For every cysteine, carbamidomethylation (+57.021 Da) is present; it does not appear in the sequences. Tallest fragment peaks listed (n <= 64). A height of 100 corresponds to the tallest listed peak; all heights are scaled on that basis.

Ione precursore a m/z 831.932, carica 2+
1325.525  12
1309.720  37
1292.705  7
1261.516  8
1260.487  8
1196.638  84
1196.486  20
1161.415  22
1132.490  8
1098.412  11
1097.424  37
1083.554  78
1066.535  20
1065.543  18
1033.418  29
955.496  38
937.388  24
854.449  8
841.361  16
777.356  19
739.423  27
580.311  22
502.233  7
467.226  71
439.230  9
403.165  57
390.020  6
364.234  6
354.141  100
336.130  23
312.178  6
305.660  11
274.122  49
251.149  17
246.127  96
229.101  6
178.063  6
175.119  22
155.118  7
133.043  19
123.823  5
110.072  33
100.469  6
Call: SEHLIQTDTVNLHR
How sure: 99%
PTMs: none | Elemental formula: C70H115N23O24 | Theoretical neutral mass: 1661.8485 Da | Explained intensity: 56% | Observed mass: 1661.849 Da
What each peak is: y1 at 175.119, y2 at 312.178, y6 at 739.423, y7 at 854.449, y8 at 955.496, y9 at 1083.554, y10 at 1196.638, y11 at 1309.720, b3 at 354.141, b4 at 467.226, b5 at 580.311, y9-H2O at 1065.543, y9-NH3 at 1066.535, y11-NH3 at 1292.705, b3-H2O at 336.130, a4 at 439.230, int HL at 251.149, int HLI at 364.234, imm H at 110.072

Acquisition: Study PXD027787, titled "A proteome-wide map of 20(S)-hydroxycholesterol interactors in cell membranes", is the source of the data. Organism(s): Mus musculus. Experimental condition: strain: NIH3T3; material: cell lysate; extract: biotinylated 20(S)-hydroxycholesterol probe pulldown. The sample was digested using trypsin. The fragmentation method was HCD.